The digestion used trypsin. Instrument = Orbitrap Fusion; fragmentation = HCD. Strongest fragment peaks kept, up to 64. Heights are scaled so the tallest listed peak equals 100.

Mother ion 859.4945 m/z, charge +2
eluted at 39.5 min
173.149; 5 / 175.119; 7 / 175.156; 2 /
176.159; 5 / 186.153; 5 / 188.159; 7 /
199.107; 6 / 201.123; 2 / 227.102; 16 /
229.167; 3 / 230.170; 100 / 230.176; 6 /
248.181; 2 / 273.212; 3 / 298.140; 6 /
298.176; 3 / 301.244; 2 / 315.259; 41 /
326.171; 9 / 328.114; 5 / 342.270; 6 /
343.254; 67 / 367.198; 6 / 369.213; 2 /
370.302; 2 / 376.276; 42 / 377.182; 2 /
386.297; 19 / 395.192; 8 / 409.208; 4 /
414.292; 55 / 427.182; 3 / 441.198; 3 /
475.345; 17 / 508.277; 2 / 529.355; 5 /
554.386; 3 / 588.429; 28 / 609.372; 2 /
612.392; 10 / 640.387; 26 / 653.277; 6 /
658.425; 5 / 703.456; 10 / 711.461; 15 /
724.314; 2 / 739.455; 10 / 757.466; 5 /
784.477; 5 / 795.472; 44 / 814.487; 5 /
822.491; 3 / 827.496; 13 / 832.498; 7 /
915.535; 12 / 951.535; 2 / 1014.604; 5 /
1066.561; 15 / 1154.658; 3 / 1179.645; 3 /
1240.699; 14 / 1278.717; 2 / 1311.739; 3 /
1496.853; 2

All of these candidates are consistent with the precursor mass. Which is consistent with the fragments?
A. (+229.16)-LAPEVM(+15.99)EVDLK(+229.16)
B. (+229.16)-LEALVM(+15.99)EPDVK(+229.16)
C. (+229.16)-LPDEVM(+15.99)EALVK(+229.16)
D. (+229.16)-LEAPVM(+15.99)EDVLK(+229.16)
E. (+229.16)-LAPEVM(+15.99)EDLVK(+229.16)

Chosen: E ((+229.16)-LAPEVM(+15.99)EDLVK(+229.16)). Count the b and y ions that match: 7 for A, 3 for B, 4 for C, 7 for D and 9 for E.

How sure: 99%
Assigned peaks:
* 230.170 = cleaved tag
* 343.254 = b1
* 414.292 = b2
* 376.276 = y1
* 315.259 = a1
* 588.429 = y3
* 640.387 = b4
* 386.297 = a2
* 475.345 = y2
* 227.102 = internal-PE
* 711.461 = a5
* 1066.561 = b8-CH4SO
* 1240.699 = y9-CH4SO
* 827.496 = prec-CH4SO++
* 915.535 = y6-CH4SO
* 612.392 = a4
* 703.456 = y4
* 739.455 = b5
* 326.171 = internal-PEV
* 832.498 = y5
* 298.140 = internal-APE
* 199.107 = internal-PE-CO
* 1014.604 = y7-CH4SO
* 814.487 = y5-H2O
* 1179.645 = b9-CH4SO
* 822.491 = b6-CH4SO
* 1311.739 = y10-CH4SO
* 1278.717 = b10-CH4SO
* 951.535 = b7-CH4SO